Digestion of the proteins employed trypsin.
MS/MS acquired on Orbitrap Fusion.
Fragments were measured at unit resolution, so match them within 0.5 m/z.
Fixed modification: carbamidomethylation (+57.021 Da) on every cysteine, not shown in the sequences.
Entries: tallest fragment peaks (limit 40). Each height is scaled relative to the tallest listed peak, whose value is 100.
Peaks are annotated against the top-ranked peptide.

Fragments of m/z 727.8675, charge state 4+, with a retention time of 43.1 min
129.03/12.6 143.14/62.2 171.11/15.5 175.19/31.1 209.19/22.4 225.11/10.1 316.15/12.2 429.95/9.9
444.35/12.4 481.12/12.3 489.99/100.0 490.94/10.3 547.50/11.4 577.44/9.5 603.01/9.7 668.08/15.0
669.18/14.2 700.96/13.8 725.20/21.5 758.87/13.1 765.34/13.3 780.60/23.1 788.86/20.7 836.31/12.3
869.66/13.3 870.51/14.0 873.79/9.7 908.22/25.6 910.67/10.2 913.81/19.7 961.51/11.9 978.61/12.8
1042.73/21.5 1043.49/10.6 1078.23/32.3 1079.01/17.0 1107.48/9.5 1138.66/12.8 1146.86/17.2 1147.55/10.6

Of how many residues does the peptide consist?
25 residues long.

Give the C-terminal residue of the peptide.
Arginine [R].

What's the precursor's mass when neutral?
Computed: 2907.441 Da. Method: (m/z − 1.00728) × 4.

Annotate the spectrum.
175.19: y1+
444.35: y3+
978.61: y8+
489.99: y8++
547.50: y9++
668.08: y11++
725.20: y12++
788.86: y13++
910.67: y15++
1042.73: y17++
1078.23: y18++
1146.86: y19++
913.81: y23+++
171.11: b2+
143.14: a2+

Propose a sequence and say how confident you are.
1. GLMTTIHAYTQDQNLQDGPHKDLRR [99%]